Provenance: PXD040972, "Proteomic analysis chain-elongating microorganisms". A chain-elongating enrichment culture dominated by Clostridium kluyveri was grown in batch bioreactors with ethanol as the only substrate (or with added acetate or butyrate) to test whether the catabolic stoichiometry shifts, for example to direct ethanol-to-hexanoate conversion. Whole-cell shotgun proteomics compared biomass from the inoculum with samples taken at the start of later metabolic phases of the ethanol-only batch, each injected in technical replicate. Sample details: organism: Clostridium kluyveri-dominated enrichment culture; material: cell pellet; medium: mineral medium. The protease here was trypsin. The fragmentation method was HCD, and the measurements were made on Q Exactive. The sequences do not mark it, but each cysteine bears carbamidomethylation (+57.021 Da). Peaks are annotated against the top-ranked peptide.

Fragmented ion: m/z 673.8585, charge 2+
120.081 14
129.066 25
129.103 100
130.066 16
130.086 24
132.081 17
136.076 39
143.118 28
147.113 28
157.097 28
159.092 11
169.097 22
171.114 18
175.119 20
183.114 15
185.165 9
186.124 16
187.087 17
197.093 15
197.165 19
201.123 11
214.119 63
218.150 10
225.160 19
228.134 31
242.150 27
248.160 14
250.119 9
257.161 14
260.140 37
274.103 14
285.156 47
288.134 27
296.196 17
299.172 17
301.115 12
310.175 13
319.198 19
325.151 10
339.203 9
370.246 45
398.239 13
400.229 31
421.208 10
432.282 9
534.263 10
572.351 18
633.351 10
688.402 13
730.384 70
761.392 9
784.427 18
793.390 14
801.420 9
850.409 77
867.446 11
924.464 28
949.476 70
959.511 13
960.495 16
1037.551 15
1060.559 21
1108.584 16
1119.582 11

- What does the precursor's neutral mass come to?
  A neutral mass of 1345.702 Da follows from (m/z − 1.00728) × 2.

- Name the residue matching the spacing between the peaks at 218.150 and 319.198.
  The residue matching the gap of 101.048 is threonine (T), residue mass 101.048.

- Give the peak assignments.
  129.103 [a2] | 130.086 [y1-NH3] | 147.113 [y1] | 157.097 [b2] | 201.123 [y2-NH3] | 218.150 [y2] | 228.134 [b3] | 242.150 [int. AGI] | 257.161 [a4] | 285.156 [b4] | 319.198 [y3] | 370.246 [a5] | 398.239 [b5] | 432.282 [y4] | 633.351 [y6] | 793.390 [y7] | 850.409 [y8] | 949.476 [y9] | 1119.582 [y11]

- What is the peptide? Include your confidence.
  {"GVAGIVGCSNLTAK": "almost certain, 99%"}